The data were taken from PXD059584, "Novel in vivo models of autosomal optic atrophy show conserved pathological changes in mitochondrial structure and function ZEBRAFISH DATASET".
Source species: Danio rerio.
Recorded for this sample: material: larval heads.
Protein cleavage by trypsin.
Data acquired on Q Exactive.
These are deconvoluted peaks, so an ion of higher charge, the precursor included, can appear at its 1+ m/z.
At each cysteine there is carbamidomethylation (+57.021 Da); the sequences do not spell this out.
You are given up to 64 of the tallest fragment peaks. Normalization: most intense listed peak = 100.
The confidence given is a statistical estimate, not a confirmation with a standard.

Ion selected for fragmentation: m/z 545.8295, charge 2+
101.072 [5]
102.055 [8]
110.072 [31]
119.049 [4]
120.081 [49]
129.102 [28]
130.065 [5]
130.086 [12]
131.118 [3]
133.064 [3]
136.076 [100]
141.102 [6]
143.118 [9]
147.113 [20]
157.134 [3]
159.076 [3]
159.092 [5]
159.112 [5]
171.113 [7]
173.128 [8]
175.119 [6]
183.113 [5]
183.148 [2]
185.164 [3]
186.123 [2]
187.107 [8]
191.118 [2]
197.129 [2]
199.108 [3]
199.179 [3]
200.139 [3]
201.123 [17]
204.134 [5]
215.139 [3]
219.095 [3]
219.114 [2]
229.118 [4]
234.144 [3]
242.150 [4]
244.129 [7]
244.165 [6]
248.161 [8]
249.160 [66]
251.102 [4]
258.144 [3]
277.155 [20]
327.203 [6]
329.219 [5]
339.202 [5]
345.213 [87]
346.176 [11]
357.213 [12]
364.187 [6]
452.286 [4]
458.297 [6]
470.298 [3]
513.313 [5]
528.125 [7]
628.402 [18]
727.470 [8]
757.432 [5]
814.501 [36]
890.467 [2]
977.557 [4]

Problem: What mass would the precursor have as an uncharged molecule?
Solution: 1089.644 Da = 2 × (m/z − 1.00728).

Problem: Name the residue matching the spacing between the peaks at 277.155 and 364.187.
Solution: Observed 87.032, residue mass 87.032, matched to serine (S).

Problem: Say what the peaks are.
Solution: {"y1-H2O": 129.102, "y1-NH3": 130.086, "imm. Y": 136.076, "GL-CO internal": 143.118, "y1": 147.113, "SV-CO internal": 159.112, "GL internal": 171.113, "SV internal": 187.107, "PT internal": 199.108, "SVG internal": 244.129, "y2": 248.161, "a2": 249.160, "YS internal": 251.102, "b2": 277.155, "y3-H2O": 327.203, "y3": 345.213, "b3-H2O": 346.176, "SVGL internal": 357.213, "b3": 364.187, "y4": 458.297, "y6": 628.402, "y7": 727.470, "y8": 814.501, "y9": 977.557}

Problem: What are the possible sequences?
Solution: LYSVGLIPTK, probability 0.99

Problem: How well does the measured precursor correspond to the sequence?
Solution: The computed m/z is 545.8290; the error is therefore +1.0 ppm.

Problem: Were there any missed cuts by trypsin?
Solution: Missed cleavages: none.